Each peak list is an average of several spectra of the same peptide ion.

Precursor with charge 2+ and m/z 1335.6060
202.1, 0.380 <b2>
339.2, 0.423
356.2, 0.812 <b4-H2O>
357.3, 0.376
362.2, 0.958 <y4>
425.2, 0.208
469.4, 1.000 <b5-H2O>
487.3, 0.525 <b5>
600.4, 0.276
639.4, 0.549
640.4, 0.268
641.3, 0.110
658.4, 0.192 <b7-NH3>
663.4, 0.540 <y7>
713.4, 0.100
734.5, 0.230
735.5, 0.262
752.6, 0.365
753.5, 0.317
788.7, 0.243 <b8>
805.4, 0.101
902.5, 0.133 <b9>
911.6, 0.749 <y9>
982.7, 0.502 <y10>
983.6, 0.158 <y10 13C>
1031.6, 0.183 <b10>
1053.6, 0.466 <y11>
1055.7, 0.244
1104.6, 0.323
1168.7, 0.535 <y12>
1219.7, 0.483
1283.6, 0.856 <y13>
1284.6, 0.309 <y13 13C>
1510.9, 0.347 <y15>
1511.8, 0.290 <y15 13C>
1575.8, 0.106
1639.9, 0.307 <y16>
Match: SNATLSTINEENIDDAATM[Oxidation]DSVASGK (prob. 99%)
PTMs: oxidation on M19; Backbone bonds with an ion: 13 of 25; Order not shown by the fragments: S1-N2, A3-L5, S6-I8, N12-I13, T18-M19, D20-V22, A23-K26

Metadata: Sample source (organism): Zea mays. Peptides were fragmented with HCD. Fragment masses are of low resolution, good to about 0.5 m/z.